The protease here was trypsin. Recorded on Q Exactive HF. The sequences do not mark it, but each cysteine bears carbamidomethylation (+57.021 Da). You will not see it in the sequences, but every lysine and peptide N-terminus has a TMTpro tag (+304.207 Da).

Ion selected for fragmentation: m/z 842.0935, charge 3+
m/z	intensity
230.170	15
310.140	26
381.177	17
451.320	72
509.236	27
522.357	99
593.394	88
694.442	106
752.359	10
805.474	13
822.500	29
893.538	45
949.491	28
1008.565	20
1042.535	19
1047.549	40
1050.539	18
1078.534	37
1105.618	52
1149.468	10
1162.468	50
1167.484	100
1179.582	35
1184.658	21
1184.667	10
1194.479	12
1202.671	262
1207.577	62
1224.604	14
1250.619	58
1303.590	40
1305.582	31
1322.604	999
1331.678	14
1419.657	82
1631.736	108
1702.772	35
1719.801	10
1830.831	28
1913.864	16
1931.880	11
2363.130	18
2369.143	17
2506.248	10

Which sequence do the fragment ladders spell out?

Precursor m/z 842.0935, charge 3+, neutral mass 2523.259 Da.

y-ion series, C-terminus onward, starting at 19.018 (water plus a proton):
y1 451.320: +432.302 = K(+304.21)
y2 522.357: +71.037 = A
y3 593.394: +71.037 = A
y4 694.442: +101.048 = T
y5 822.500: +128.058 = Q
y6 893.538: +71.038 = A
y7 1008.565: +115.027 = D
y8 1105.618: +97.053 = P
y9 1202.671: +97.053 = P
Final y -> MH+: 1321.59 = an unread stretch

b series | from N-terminus | start H+ (1.007):
b(n) 949.491: +948.484 = an unread stretch
b(n) 1078.534: +129.043 = E
b(n) 1207.577: +129.043 = E
b(n) 1322.604: +115.027 = D
b(n) 1419.657: +97.053 = P
b(n) 1631.736: +212.079 = a gap (could be D + P, in either order)
b(n) 1702.772: +71.036 = A
b(n) 1830.831: +128.059 = Q
b(n) 1931.880: +101.049 = T
From the last b ion to the whole peptide (MH+ - H2O): 574.38 = an unread stretch

That gives {948.484}EEDPPDAQTAAK; these steps do not settle the rest.

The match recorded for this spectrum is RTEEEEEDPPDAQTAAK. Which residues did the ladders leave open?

The gap of 948.484 is [TMTpro]-RTEEE, calculated 948.484.
The peptide's calculated mass is 2523.259 Da.

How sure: very strong
Assignments:
310.140: int DPP
381.177: int PPDA
451.320: y1
509.236: int PPDAQ
522.357: y2
593.394: y3
694.442: y4
805.474: y5-NH3
822.500: y5
893.538: y6
949.491: b5
1008.565: y7
1050.539: a6
1078.534: b6
1105.618: y8
1179.582: a7
1184.658: y9-H2O
1202.671: y9
1207.577: b7
1305.582: b8-NH3
1322.604: b8
1419.657: b9
1631.736: b11
1702.772: b12
1830.831: b13
1913.864: b14-H2O
1931.880: b14